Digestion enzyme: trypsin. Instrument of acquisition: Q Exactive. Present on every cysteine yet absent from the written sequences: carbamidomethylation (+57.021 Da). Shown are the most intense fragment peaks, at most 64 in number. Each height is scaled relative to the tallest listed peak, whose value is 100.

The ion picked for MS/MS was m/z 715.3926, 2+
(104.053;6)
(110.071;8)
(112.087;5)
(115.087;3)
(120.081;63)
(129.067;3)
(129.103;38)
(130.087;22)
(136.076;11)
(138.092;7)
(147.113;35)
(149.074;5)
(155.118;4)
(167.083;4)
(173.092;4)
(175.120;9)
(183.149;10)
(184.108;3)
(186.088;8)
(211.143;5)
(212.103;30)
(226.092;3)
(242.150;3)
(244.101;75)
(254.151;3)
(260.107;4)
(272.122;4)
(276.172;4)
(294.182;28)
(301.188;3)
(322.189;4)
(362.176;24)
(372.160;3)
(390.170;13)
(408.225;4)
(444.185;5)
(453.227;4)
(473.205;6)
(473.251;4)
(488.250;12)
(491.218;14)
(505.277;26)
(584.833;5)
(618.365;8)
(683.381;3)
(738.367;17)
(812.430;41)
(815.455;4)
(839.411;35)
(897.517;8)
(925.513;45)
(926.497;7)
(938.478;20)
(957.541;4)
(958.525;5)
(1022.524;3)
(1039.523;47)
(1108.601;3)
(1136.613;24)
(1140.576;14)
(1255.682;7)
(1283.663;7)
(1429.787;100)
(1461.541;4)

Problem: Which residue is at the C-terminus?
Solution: K = lysine.

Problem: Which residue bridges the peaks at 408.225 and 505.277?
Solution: Gap of 97.052 observed, consistent with residue mass 97.053 for proline (P).

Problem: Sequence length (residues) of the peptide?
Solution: 13 residues long.

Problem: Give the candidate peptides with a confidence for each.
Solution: {"ATGSRPIELPNFK": "almost certain, 99%"}

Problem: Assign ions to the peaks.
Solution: imm R-NH3 (112.09); imm F (120.08); y1-H2O (129.10); y1-NH3 (130.09); y1 (147.11); b2 (173.09); b3-H2O (212.10); y2-H2O (276.17); y2 (294.18); y3 (408.23); b5 (473.25); y4-NH3 (488.25); y4 (505.28); y5 (618.37); b7 (683.38); b8 (812.43); a9 (897.52); b9 (925.51); y8 (957.54); b11 (1136.61); a12 (1255.68); b12 (1283.66); parent (1429.79)

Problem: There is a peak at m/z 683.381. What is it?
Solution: m/z 683.381 is identified as b7, representing the first 7 residues (ATGSRPI), charge 1+.

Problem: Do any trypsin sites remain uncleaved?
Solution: Missed sites: 0.

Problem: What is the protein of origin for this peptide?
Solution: Dihydrolipoyl dehydrogenase (pdhD, P21880), residues 146 to 158.